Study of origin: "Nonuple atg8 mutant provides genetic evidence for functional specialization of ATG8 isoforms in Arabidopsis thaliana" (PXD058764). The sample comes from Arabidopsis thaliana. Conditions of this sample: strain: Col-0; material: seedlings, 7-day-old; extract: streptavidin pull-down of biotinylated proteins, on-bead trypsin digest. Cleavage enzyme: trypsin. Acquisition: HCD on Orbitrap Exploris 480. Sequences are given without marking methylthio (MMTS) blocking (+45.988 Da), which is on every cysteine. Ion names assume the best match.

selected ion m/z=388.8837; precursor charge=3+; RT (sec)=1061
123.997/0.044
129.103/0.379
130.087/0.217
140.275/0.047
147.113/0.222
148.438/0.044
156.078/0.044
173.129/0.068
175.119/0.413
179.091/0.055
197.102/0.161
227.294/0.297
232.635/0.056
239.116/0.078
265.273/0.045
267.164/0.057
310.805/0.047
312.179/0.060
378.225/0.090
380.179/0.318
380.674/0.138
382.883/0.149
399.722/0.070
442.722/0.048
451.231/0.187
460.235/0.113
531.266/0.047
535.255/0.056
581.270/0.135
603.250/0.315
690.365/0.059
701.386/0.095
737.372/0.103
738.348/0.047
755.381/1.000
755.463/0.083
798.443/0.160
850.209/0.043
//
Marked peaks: y(1)-H2O = 129.103, y(1)-NH3 = 130.087, y(1) = 147.113, b(4)(2+) = 232.635, b(2) = 239.116, precursor-H2O(3+) = 382.883, y(7)(2+) = 399.722, b(8)-H2O(2+) = 451.231, b(8)(2+) = 460.235, b(6) = 690.365, y(6) = 701.386, y(7) = 798.443
Best candidate: HTKPPEQTVK
Match confidence: near certain, 99%
Mods: none
Error: -0.5 ppm
Matched intensity: 32%
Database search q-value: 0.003
Observed mass: 1163.629 Da
Order taken from the database: H1-T2, P5-E6, Q7-T8